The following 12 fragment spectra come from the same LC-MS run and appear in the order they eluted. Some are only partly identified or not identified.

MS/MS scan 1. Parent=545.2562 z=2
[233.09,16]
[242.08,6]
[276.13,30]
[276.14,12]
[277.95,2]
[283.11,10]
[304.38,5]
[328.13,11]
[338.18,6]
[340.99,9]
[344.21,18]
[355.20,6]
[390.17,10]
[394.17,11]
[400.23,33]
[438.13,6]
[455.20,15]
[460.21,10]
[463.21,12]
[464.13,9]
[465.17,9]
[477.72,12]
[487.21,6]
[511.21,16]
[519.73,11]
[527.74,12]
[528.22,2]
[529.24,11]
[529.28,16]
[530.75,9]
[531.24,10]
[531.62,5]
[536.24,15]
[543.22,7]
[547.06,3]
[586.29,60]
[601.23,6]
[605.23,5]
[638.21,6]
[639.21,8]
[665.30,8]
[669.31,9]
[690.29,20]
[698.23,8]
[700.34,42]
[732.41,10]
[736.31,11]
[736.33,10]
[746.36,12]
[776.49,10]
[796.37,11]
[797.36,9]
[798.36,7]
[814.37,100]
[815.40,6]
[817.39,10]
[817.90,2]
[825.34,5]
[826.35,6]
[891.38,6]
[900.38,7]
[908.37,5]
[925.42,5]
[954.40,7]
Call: FQNNGEGPAR
Posterior probability: 99%
Modifications: none; Calculated mass: 1088.4999 Da; Error: -1.9 ppm; Explained intensity: 46%; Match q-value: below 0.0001; Observed mass: 1088.498 Da
Peak annotations:
m/z 400.23: y4
m/z 529.28: y5
m/z 586.29: y6
m/z 700.34: y7
m/z 814.37: y8
m/z 276.13: b2
m/z 390.17: b3
m/z 690.29: b6
m/z 796.37: y8-H2O
m/z 797.36: y8-NH3
m/z 925.42: y9-NH3
m/z 463.21: y9-NH3 2+
m/z 826.35: b8-H2O
m/z 536.24: precursor-H2O 2+

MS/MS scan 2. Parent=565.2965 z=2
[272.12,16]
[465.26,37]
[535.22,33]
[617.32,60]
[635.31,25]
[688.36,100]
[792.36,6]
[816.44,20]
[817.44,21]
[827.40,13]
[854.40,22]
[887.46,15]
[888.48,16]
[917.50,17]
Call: EIAQAQAAAEK
Posterior probability: 90%
Modifications: none; Calculated mass: 1128.5775 Da; Error: +0.8 ppm; Explained intensity: 58%; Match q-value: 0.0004; Protein's organism: Flavobacterium johnsoniae; Observed mass: 1128.578 Da
Peak annotations:
m/z 617.32: y6
m/z 688.36: y7
m/z 816.44: y8
m/z 887.46: y9
m/z 272.12: int. AAE
m/z 817.44: y8 isotope

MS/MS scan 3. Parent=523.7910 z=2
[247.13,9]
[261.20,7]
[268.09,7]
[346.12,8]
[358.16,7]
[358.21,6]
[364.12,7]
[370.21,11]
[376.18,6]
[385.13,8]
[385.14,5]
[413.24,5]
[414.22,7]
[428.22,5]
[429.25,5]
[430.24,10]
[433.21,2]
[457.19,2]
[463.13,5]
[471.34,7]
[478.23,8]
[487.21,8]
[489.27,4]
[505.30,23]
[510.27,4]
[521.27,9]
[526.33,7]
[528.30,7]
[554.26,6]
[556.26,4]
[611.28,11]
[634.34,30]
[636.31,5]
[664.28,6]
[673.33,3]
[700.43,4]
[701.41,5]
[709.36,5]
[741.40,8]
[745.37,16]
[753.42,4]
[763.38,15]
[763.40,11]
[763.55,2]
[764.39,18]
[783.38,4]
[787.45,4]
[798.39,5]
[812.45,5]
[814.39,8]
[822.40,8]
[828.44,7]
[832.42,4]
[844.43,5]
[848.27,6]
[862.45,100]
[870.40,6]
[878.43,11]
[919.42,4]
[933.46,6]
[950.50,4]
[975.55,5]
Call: AIVEEGSITK
Posterior probability: 99%
Modifications: none; Calculated mass: 1045.5655 Da; Error: +1.8 ppm; Explained intensity: 36%; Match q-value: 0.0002; Observed mass: 1045.567 Da
Peak annotations:
m/z 505.30: y5
m/z 634.34: y6
m/z 763.38: y7
m/z 862.45: y8
m/z 975.55: y9
m/z 413.24: b4
m/z 745.37: y7-H2O
m/z 844.43: y8-H2O

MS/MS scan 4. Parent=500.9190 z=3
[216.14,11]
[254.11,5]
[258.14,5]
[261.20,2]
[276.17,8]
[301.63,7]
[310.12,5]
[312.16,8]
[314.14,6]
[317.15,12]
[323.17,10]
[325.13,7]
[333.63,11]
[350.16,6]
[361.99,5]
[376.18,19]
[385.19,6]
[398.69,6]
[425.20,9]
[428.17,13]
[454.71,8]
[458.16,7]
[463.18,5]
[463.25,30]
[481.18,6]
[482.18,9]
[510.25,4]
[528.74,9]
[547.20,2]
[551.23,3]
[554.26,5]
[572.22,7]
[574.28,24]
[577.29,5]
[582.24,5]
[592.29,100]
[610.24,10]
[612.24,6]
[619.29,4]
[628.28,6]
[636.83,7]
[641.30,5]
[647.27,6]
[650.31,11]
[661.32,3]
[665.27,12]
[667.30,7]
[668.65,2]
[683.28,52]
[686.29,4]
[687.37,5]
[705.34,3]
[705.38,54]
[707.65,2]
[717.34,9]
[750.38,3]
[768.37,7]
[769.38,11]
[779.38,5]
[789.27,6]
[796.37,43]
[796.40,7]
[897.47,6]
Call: TWHSNGIIESTQK
Posterior probability: 90%
Modifications: none; Calculated mass: 1499.7369 Da; Error: -1.1 ppm; Explained intensity: 55%; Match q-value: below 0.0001; Protein's organism: Flavobacterium johnsoniae; Observed mass: 1499.735 Da
Peak annotations:
m/z 463.25: y4
m/z 592.29: y5
m/z 705.38: y6
m/z 425.20: b3
m/z 683.28: b6
m/z 796.37: b7
m/z 398.69: b7 2+
m/z 258.14: y2-NH3
m/z 574.28: y5-H2O
m/z 687.37: y6-H2O
m/z 665.27: b6-H2O
m/z 333.63: b6-NH3 2+
m/z 554.26: b10-H2O 2+
m/z 768.37: a7
m/z 317.15: int. STQ

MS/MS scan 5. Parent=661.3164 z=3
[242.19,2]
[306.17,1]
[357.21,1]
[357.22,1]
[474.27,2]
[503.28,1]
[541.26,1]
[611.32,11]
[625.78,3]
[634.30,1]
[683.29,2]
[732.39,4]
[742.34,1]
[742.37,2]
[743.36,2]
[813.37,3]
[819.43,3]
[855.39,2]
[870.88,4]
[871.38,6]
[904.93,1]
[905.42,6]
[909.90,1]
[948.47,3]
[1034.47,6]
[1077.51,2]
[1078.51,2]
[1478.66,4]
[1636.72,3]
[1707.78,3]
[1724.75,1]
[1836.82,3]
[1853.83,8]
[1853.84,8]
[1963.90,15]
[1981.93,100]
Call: KLDFIDSEEYMHQAQK
Posterior probability: 99%
Modifications: none; Calculated mass: 1980.9251 Da; Error: +1.1 ppm; Explained intensity: 84%; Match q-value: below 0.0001; Protein's organism: Flavobacterium johnsoniae; Observed mass: 1980.927 Da
Peak annotations:
m/z 474.27: y4
m/z 611.32: y5
m/z 306.17: y5 2+
m/z 742.37: y6
m/z 905.42: y7
m/z 1034.47: y8
m/z 625.78: y10 2+
m/z 683.29: y11 2+
m/z 1478.66: y12
m/z 813.37: y13 2+
m/z 870.88: y14 2+
m/z 1853.84: y15
m/z 242.19: b2
m/z 357.22: b3
m/z 732.39: b6
m/z 819.43: b7
m/z 948.47: b8
m/z 1077.51: b9
m/z 1636.72: b13
m/z 1707.78: b14
m/z 1836.82: y15-NH3
m/z 909.90: b15-NH3 2+
m/z 1981.93: precursor
m/z 871.38: y14 2+ isotope
m/z 1078.51: b9 isotope

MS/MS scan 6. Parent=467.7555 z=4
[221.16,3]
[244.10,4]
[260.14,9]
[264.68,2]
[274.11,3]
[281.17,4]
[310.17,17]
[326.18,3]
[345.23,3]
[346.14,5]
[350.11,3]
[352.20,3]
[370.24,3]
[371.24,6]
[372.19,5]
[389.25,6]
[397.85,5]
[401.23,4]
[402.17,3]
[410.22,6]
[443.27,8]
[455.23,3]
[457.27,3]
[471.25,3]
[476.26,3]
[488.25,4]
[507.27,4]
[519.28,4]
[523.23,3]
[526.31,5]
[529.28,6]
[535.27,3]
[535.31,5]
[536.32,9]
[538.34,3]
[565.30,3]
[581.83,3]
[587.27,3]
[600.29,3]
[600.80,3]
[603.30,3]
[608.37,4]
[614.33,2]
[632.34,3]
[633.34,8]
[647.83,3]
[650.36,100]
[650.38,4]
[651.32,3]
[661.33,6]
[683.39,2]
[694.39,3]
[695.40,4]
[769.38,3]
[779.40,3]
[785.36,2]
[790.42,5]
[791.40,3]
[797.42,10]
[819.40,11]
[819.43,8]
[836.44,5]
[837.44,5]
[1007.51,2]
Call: LKNVTLSWEFPKDYK
Posterior probability: 90%
Modifications: none; Calculated mass: 1866.9880 Da; Error: +2.6 ppm; Explained intensity: 39%; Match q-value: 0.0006; Protein's organism: Flavobacterium johnsoniae; Observed mass: 1866.993 Da
Peak annotations:
m/z 310.17: y2
m/z 650.36: y5
m/z 797.42: y6
m/z 600.29: y9 2+
m/z 632.34: y5-H2O
m/z 779.40: y6-H2O
m/z 455.23: y7-NH3 2+
m/z 647.83: y10-H2O 2+
m/z 538.34: b5-H2O
m/z 488.25: int. TLSW

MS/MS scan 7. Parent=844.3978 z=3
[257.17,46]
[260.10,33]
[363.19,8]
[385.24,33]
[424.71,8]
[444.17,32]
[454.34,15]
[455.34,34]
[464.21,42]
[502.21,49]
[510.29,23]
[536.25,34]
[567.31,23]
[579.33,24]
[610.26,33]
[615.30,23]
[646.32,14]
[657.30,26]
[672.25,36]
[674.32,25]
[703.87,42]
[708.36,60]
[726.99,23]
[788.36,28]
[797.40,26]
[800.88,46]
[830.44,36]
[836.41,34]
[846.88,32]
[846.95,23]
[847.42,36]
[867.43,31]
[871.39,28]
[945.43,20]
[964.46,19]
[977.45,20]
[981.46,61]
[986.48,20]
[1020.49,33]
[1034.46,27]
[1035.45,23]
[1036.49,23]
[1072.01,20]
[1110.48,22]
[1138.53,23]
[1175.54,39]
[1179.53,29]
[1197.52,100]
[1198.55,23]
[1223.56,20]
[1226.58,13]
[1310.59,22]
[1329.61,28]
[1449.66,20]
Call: MAGIYHNSAYIIDTDGTEAGLYR
Posterior probability: 90%
Modifications: none; Calculated mass: 2530.1798 Da; Error: -3.3 ppm; Explained intensity: 28%; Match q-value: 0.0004; Protein's organism: Flavobacterium johnsoniae; Observed mass: 2530.172 Da
Peak annotations:
m/z 579.33: y5
m/z 708.36: y6
m/z 981.46: y9
m/z 1197.52: y11
m/z 1310.59: y12
m/z 260.10: b3
m/z 536.25: b5
m/z 945.43: b9
m/z 1449.66: b13
m/z 424.71: y8-H2O 2+
m/z 1179.53: y11-H2O
m/z 464.21: b9-H2O 2+

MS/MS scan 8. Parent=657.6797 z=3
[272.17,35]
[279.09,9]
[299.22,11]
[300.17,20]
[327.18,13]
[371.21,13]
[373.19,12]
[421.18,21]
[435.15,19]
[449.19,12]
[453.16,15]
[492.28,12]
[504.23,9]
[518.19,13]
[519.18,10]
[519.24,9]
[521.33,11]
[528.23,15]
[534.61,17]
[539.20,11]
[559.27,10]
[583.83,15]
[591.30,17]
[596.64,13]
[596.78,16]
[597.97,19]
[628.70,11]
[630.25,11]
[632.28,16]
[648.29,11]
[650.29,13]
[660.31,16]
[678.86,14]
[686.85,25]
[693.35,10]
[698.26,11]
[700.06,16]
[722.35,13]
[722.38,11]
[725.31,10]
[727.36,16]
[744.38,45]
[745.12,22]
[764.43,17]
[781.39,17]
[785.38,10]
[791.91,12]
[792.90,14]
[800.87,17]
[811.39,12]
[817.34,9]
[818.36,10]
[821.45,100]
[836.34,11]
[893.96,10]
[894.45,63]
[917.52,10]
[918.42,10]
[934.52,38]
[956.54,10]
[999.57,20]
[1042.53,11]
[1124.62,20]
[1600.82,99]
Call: AIWIDSYSTIGGADFVKK
Posterior probability: 90%
Modifications: none; Calculated mass: 1970.0149 Da; Error: +1.2 ppm; Explained intensity: 34%; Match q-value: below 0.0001; Protein's organism: Flavobacterium johnsoniae; Observed mass: 1970.017 Da
Peak annotations:
m/z 521.33: y4
m/z 764.43: y7
m/z 821.45: y8
m/z 934.52: y9
m/z 686.85: y13 2+
m/z 744.38: y14 2+
m/z 1600.82: y15
m/z 893.96: y16 2+
m/z 371.21: b3
m/z 917.52: y9-NH3
m/z 791.91: y15-H2O 2+
m/z 453.16: int. DSYS

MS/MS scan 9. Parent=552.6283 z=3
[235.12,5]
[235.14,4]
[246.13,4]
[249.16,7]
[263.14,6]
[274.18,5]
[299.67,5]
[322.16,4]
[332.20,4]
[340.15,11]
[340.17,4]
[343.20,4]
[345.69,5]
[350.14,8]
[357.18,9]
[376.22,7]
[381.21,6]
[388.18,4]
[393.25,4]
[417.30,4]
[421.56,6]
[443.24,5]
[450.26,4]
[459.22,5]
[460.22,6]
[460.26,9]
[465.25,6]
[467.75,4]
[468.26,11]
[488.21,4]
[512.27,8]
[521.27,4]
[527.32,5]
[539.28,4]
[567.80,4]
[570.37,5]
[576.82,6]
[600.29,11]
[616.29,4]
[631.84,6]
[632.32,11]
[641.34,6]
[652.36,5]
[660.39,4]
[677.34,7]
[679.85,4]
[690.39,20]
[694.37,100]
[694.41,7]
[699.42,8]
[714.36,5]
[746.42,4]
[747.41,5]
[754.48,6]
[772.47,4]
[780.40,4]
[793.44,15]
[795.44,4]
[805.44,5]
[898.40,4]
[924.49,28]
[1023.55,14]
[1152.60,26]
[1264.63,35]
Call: VYLQEVMVPHWVR
Posterior probability: 99%
Modifications: none; Calculated mass: 1654.8654 Da; Error: -1.4 ppm; Explained intensity: 51%; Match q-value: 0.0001; Observed mass: 1654.863 Da
Peak annotations:
m/z 274.18: y2
m/z 460.26: y3
m/z 694.37: y5
m/z 793.44: y6
m/z 924.49: y7
m/z 1023.55: y8
m/z 512.27: y8 2+
m/z 1152.60: y9
m/z 465.25: y11 3+
m/z 263.14: b2
m/z 376.22: b3
m/z 443.24: y3-NH3
m/z 677.34: y5-NH3
m/z 567.80: y9-H2O 2+
m/z 631.84: y10-H2O 2+
m/z 632.32: y10-NH3 2+
m/z 616.29: b5-NH3
m/z 235.14: a2
m/z 235.12: int. PH
m/z 357.18: int. QEV
m/z 488.21: int. QEVM

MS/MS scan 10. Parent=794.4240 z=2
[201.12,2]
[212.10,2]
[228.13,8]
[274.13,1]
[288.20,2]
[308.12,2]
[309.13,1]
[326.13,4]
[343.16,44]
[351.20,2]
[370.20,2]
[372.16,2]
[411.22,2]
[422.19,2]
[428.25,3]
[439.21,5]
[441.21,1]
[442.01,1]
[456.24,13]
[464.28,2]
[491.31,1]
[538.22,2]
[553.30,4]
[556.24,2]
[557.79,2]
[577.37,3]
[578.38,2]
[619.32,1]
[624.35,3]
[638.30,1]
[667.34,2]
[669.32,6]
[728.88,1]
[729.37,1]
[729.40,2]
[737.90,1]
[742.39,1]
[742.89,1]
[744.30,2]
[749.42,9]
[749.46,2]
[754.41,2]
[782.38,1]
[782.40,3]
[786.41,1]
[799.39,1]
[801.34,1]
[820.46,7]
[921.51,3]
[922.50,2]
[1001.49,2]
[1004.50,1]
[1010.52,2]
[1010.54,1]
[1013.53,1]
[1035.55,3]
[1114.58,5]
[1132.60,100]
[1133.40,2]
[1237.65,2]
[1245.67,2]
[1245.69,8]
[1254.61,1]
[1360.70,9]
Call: NEVIKQQPFDLEK
Posterior probability: 40%
Observed mass: 1586.833 Da
Peak annotations:
m/z 1004.50: y8
m/z 1132.60: y9
m/z 1245.69: y10
m/z 343.16: b3
m/z 456.24: b4
m/z 1114.58: y9-H2O
m/z 557.79: y9-H2O 2+
m/z 728.88: y12-NH3 2+
m/z 326.13: b3-NH3
m/z 439.21: b4-NH3
m/z 428.25: a4

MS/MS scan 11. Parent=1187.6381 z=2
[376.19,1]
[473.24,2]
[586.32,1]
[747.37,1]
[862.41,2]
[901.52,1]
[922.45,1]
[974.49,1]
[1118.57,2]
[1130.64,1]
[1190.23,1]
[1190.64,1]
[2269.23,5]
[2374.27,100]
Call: DLQFDKNIVIAPSLSFLPNDK
Posterior probability: 90%
Modifications: none; Calculated mass: 2373.2580 Da; Error: +1.5 ppm; Explained intensity: 88%; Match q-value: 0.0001; Observed mass: 2373.262 Da
Peak annotations:
m/z 376.19: y3
m/z 473.24: y4
m/z 586.32: y5
m/z 747.37: b6
m/z 974.49: b8
m/z 2374.27: precursor

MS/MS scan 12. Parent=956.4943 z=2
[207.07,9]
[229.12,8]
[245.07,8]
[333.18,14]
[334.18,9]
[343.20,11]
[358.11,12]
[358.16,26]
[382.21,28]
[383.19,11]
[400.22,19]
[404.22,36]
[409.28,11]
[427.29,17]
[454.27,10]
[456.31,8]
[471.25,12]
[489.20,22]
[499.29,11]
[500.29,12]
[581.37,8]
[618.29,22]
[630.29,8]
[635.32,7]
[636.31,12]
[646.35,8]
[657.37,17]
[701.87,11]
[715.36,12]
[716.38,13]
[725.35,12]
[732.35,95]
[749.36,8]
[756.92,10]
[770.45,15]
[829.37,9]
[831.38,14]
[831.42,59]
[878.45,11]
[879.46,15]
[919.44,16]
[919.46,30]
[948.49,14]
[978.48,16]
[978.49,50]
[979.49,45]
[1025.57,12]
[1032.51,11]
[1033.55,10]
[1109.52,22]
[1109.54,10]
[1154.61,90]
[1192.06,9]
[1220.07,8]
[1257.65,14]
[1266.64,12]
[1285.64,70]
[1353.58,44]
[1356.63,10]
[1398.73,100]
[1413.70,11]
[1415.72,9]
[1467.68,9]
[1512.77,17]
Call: NATLVFSFIGFEDQPVK
Posterior probability: 90%
Modifications: none; Calculated mass: 1910.9778 Da; Error: -2.0 ppm; Explained intensity: 14%; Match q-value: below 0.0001; Protein's organism: Flavobacterium johnsoniae; Observed mass: 1910.974 Da
Peak annotations:
m/z 715.36: y6
m/z 919.46: y8
m/z 1266.64: y11
m/z 1413.70: y12
m/z 1512.77: y13
m/z 400.22: b4
m/z 499.29: b5
m/z 646.35: b6
m/z 454.27: y4-NH3
m/z 382.21: b4-H2O
m/z 383.19: b4-NH3
m/z 1033.55: b10-NH3
Likely also present: ILVTGPSTGAQEMIIDEMFVNDVAGEK, charge 3, m/z 955.48; its peaks: y3 333.18, y4 404.22, b4 427.29, b6 581.37, y7 732.35, y8 831.42, y9 978.49, b11 1025.57, b12 1154.61, b13 1285.64, b14 1398.73

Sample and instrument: Material from Flavobacterium johnsoniae was analysed. Recorded for this sample: medium: CYE medium. Digestion of the proteins employed trypsin. The peptides were measured on timsTOF Pro.